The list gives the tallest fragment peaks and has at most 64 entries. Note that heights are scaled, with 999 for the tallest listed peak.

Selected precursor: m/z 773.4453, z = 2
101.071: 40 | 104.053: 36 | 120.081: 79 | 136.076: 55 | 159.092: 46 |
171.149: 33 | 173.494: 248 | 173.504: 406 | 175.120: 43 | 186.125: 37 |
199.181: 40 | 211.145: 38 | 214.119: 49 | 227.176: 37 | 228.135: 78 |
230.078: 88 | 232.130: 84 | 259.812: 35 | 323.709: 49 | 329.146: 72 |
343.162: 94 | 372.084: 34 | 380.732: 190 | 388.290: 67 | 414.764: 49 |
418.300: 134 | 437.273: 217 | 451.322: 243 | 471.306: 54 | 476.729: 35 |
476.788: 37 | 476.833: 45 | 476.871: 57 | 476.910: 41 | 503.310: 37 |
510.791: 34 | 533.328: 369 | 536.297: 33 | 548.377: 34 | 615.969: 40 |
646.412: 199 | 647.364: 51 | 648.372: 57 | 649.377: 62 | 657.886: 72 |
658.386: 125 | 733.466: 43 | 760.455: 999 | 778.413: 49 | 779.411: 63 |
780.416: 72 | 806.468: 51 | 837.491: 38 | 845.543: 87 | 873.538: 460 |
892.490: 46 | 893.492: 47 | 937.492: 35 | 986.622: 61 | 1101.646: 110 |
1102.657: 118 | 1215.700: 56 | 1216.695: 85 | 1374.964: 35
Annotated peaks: 760.455 b4, 873.538 b5, 533.328 b2, 646.412 b3, 418.300 b1, 1102.657 b7 iso1, 1101.646 b7, 343.162 int. DIN, 845.543 a5, 232.130 y2, 329.146 int. DNV, 986.622 b6, 1215.700 b8, 214.119 y2-H2O
Top candidate: (+304.21)-LDINLLDNVVN (secure)
Modified residues: a TMTpro tag on the N-terminus; Chemical formula: C62[13C]7H117N15[15N]2O22; Theoretical neutral mass: 1544.8735 Da; Error: +1.7 ppm; Explained intensity: 45%; Bonds covered: 9 of 10; Protein match: Exportin-1 (Xpo1, Q6P5F9); Protein positions: 23-33; Protein's organism: Mus musculus; Observed mass: 1544.876 Da; Termini: one end was not made by the enzyme; Order taken from the database: V10-N11

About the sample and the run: Source species: Mus musculus. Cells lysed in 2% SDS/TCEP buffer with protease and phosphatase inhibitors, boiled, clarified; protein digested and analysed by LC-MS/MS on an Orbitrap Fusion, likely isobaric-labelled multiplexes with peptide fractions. Digestion: trypsin. The peptide ions were fragmented by HCD; the mass spectrometer was Orbitrap Fusion.